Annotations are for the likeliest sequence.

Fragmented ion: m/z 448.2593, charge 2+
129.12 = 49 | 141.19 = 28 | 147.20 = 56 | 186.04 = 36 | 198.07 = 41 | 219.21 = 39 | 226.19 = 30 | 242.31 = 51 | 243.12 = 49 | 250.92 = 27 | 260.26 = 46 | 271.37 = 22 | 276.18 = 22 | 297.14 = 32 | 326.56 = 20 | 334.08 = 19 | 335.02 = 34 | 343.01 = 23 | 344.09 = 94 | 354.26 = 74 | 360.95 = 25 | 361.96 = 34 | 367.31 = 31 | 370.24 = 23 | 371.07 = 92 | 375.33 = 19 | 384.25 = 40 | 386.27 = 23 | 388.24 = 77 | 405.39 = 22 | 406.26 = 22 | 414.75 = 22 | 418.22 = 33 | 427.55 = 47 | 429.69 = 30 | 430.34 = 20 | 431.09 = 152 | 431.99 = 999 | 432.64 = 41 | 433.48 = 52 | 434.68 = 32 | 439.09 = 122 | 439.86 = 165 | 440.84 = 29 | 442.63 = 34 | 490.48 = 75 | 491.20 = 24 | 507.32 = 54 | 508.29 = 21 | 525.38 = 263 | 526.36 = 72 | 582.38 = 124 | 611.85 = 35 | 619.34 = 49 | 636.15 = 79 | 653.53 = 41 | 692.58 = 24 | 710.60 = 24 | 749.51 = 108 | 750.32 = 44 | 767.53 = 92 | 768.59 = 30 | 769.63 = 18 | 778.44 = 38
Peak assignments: y1 = 147.20, y2 = 260.26, y3 = 388.24, y4 = 525.38, y5 = 653.53, y6 = 767.53, b3 = 371.07, b6 = 749.51, b2-NH3 = 226.19, b3-NH3 = 354.26, b5-NH3 = 619.34, precursor-H2O++ = 439.09, y4 iso1 = 526.36, b6 iso1 = 750.32, y6 iso1 = 768.59
Candidate: (cam)-ANKHQIK (highly likely)
Mods: carbamidomethylation on the N-terminus
Molecular formula: C38H66N14O11
Monoisotopic mass: 894.5035 Da
Precursor error: +0.6 ppm
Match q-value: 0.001
Species: Mus musculus

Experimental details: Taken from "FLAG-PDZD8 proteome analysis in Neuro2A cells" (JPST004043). The sample comes from Mus musculus. Digest: trypsin. MS/MS acquired on LTQ Orbitrap. Expect fragment mass errors of up to 0.5 m/z.